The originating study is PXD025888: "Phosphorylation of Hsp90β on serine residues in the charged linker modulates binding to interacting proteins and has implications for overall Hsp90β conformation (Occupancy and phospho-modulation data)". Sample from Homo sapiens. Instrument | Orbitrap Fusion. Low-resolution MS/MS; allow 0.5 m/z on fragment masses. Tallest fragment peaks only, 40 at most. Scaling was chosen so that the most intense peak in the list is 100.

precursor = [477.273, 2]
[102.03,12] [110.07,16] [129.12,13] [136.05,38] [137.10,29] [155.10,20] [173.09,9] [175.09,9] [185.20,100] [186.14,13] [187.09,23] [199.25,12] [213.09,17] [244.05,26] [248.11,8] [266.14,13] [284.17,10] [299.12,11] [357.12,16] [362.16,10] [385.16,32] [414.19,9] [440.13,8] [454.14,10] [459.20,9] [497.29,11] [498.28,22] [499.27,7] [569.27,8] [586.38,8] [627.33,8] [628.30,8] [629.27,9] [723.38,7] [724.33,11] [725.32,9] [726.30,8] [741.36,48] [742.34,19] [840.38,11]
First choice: LVNELTEK[Label:13C(6)15N(2)] - 99%
Molecular formula: C35[13C]6H72N8[15N]2O15
Protein match: Kinectin (KTN1, Q86UP2)
Position in protein: 458-465
Measured neutral mass: 952.531 Da
Interpreted peaks:
155.10  y1
185.20  a2
213.09  b2
266.14  y2-H2O
284.17  y2
299.12  a3
385.16  y3
498.28  y4
499.27  y4 M+1
569.27  b5
627.33  y5
723.38  y6-H2O
724.33  y6-NH3
741.36  y6
742.34  y6 M+1
840.38  y7